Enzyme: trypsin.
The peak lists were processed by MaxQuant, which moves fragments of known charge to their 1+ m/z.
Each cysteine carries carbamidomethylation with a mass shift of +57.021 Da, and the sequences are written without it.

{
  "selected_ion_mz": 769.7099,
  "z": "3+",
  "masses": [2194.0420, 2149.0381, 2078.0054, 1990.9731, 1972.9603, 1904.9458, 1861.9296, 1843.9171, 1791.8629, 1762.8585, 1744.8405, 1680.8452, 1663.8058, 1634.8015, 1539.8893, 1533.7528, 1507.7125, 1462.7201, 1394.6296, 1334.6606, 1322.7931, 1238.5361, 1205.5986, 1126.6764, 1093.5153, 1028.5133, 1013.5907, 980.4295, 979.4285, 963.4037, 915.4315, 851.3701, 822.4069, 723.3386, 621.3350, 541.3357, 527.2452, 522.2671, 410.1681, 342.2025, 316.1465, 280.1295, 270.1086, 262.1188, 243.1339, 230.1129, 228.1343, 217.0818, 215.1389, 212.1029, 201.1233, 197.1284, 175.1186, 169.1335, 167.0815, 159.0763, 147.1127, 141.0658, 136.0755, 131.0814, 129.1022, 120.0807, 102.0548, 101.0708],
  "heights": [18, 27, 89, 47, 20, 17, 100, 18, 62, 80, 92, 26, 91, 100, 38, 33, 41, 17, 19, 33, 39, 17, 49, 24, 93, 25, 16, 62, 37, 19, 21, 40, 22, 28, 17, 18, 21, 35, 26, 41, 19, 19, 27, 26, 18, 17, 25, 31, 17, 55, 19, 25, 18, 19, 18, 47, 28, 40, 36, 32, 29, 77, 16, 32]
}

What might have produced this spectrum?
IDSSLQGVLSCLPDFRPSCR
ID confidence: 0.98

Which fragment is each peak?
101.07 immonium Q; 120.08 immonium F; 175.12 y1; 201.12 a2; 316.15 b3; 822.41 y6; 1394.63 y11; 1507.71 y12; 1663.81 y14; 1791.86 y15; 1904.95 y16; 1972.96 b18; 2194.04 y19

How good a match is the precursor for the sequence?
The deviation from the calculated m/z of 769.7122 is -3.0 ppm.

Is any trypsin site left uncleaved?
No missed sites.